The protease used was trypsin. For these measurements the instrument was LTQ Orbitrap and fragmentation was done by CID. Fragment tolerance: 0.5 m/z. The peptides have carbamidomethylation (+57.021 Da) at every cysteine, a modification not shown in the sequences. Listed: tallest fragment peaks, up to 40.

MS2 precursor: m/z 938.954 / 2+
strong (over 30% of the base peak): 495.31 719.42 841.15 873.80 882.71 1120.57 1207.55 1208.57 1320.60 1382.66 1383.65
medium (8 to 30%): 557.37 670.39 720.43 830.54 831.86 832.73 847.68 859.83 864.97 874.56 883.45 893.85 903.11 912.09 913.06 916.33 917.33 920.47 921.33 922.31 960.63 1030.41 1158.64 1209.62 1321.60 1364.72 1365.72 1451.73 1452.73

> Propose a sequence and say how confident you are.
* PVTQMLSCLQSHPEHI [firm, 99%]

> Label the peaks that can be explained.
495.31 y(4)
719.42 y(6) +SH
960.63 y(8) +LQ
1120.57 y(9) +C
1207.55 y(10) +S
1320.60 y(11) +L
1451.73 y(12) +M
841.15 y(14)^2 +TQ
557.37 b(5)
670.39 b(6) +L
917.33 b(8) +SC
1030.41 b(9) +L
1158.64 b(10) +Q
1382.66 b(12) +SH
873.80 b(15)^2 +PEH
1364.72 b(12)-18
720.43 y(6) M+1
1208.57 y(10) M+1
1321.60 y(11) M+1
1383.65 b(12) M+1
1452.73 y(12) M+1

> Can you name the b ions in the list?
b5, b6, b8, b9, b10, b12 and b15.